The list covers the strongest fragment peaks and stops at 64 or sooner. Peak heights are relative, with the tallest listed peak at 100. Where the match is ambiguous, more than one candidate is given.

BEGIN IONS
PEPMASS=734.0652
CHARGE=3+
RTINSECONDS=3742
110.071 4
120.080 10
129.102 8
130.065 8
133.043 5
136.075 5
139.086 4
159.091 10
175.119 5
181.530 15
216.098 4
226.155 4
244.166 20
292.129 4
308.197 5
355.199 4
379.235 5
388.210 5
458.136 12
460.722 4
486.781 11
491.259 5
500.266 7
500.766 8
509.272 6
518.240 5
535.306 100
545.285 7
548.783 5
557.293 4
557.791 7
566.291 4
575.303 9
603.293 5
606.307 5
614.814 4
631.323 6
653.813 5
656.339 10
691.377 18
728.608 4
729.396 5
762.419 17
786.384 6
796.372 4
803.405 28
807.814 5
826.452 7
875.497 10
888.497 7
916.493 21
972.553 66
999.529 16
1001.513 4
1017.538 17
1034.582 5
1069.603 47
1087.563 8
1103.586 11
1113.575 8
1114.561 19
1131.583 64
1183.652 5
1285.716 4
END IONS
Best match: QLREEFITNPPLAGVYQPK (99%)
Modifications: none | Calculated monoisotopic mass: 2199.1688 Da | Explained intensity: 77% | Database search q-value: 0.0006 | Protein: Staphylococcal nuclease domain-containing protein 1 (A0A0K2U0R1) | Position in protein: 708-726 | Organism: Lepeophtheirus salmonis | Observed mass: 2199.174 Da
Peak assignments:
  535.306 y10++
  972.553 y9
  1131.583 b9
  1069.603 y10
  803.405 b6
  916.493 b7
  244.166 y2
  1114.561 b9-NH3
  691.377 y6
  1017.538 b8
  762.419 y7
  999.529 b8-H2O
  1103.586 a9
  486.781 y9++
  120.080 imm. F
  656.339 b5
  875.497 y8
  1113.575 b9-H2O
  129.102 y1-H2O
  500.766 b8-NH3++
  888.497 a7
  500.266 b8-H2O++
  786.384 b6-NH3
  509.272 b8++
  606.307 b10-NH3++
  308.197 internal-PPL
  136.075 imm. Y
  1183.652 y11
  379.235 internal-PPLA
  566.291 b9++
  226.155 y2-H2O
  614.814 b10++
  216.098 internal-TN
  355.199 y3-NH3
  557.293 b9-H2O++
  292.129 internal-YQ

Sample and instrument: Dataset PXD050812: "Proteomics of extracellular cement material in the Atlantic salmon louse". The biological source of the sample is Lepeophtheirus salmonis. Cement dissected from adult female lice, SDS-PAGE with colloidal Coomassie, 100 kDa band excised, in-gel reduction, alkylation and trypsin digestion; nanoLC C18 Orbitrap Eclipse with FAIMS, DDA. Recorded for this sample: material: cement (egg string material); time: adult female; extract: SDS-PAGE gel band at 100 kDa. The proteins underwent trypsin digestion. Fragment spectra were generated by HCD and measured on Orbitrap Eclipse.